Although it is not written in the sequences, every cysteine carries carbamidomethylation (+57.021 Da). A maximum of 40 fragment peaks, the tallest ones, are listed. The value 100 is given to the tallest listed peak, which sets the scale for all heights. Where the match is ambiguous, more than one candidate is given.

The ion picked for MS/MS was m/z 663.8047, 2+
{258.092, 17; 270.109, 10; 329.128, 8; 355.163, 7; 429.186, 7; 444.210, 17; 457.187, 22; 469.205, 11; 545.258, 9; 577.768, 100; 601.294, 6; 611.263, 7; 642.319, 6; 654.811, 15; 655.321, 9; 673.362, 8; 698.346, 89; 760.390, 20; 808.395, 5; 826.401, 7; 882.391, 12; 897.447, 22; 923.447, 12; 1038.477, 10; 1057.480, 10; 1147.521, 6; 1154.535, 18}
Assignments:
ion	m/z
int PC	258.092
int PCA	329.128
int PCAQ	457.187
y10^2	577.768
y5	601.294
b6-H2O	611.263
prec-H2O^2	654.811
y6	698.346
y7-H2O	808.395
y7	826.401
y8	897.447
y9	1057.480
y10	1154.535
Proposed sequence: ATPCAQPPEEAR
Certainty: 0.90
Competing matches: none found
Modified residues: only the fixed ones | Elemental formula: C54H87N17O20S | Cleavages seen: 6 of 11 | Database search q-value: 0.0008 | Source protein: Oxidoreductase alpha (Molybdopterin) subunit (MXAN_4341, Q1D4A9) | Organism: Myxococcus xanthus

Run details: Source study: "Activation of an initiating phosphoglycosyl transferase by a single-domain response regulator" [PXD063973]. In terms of species, the sample is from Myxococcus xanthus DK 1622. Sample details: strain: DK1622 background; material: cells. For digestion, trypsin was used. Which instrument and fragmentation? Orbitrap Exploris 480 and HCD.